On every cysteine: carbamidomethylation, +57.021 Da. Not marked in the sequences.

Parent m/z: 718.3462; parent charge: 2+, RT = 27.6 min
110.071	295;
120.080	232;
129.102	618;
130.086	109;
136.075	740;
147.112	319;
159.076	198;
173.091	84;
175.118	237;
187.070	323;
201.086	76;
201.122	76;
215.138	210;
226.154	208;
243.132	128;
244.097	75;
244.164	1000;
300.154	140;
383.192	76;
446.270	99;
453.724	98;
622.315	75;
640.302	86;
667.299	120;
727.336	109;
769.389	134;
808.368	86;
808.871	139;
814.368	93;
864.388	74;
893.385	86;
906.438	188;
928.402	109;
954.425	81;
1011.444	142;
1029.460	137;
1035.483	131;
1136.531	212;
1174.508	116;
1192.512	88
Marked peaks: {"147.112": "y1 +K", "244.164": "y2 +P", "622.315": "y5 +NTY", "769.389": "y6 +F", "906.438": "y7 +H", "453.724": "y7 2+", "1035.483": "y8 +E", "1136.531": "y9 +T", "187.070": "b2 +DA", "300.154": "b3 +L", "667.299": "b6 +TEH", "814.368": "b7 +F", "928.402": "b8 +N", "1029.460": "b9 +T", "1192.512": "b10 +Y", "129.102": "y1-H2O", "130.086": "y1-NH3", "226.154": "y2-H2O", "383.192": "b4-H2O", "1011.444": "b9-H2O", "1174.508": "b10-H2O", "159.076": "a2", "215.138": "int. LT", "110.071": "imm. H", "120.080": "imm. F", "136.075": "imm. Y"}
Proposed sequence: DALTEHFNTYPK (prob. 99%)
Theoretical neutral mass: 1434.6779 Da | Share of listed intensity explained: 81% | Backbone bonds with an ion: 10 of 11 | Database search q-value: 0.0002 | Order taken from the database: D1-A2

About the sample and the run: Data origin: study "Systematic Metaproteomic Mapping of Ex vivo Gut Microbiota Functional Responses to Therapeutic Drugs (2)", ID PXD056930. Sample conditions: organism: human gut metagenome; material: feces (ex vivo cultured gut microbiota). Digestion protease: trypsin. Fragmentation by HCD; spectra measured on Orbitrap Exploris 480.